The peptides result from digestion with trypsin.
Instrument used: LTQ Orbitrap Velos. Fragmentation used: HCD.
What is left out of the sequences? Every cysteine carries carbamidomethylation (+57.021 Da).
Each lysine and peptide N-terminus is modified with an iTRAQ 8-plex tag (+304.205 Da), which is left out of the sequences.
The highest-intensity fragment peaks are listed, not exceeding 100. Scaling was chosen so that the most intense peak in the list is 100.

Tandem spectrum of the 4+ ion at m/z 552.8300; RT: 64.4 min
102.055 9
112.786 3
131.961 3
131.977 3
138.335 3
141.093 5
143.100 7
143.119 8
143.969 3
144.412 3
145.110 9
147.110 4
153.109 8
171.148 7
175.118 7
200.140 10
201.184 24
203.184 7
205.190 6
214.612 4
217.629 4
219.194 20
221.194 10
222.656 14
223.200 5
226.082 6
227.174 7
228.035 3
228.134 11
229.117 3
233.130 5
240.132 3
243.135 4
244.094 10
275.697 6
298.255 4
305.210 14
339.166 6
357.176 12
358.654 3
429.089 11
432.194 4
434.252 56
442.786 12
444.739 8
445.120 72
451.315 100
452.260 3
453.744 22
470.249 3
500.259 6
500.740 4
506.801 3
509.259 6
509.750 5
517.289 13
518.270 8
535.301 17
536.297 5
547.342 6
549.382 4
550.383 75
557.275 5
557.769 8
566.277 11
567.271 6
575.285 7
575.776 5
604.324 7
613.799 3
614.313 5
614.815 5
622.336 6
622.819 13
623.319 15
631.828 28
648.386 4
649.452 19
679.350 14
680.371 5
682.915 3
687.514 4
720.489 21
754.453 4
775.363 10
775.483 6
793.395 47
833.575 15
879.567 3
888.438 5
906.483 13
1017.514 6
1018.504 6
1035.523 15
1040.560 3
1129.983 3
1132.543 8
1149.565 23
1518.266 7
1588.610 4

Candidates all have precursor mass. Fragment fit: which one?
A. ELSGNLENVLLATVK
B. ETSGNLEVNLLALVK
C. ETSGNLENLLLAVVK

C.

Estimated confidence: 99%
Matched peaks:
102.055: immonium E
200.140: NL-CO internal
226.082: EN-H2O internal
227.174: LL internal
228.134: NL internal
243.135: LE internal
244.094: EN internal
275.697: y2^2+
305.210: whole tag
339.166: NLE-H2O internal
357.176: NLE internal
434.252: b1
451.315: y1
517.289: b2-H2O
535.301: b2
536.297: b2 isotope
550.383: y2
604.324: b3-H2O
622.336: b3
649.452: y3
679.350: b4
720.489: y4
793.395: b5
833.575: y5
906.483: b6
1017.514: b7-H2O
1018.504: b7-NH3
1035.523: b7
1132.543: b8-NH3
1149.565: b8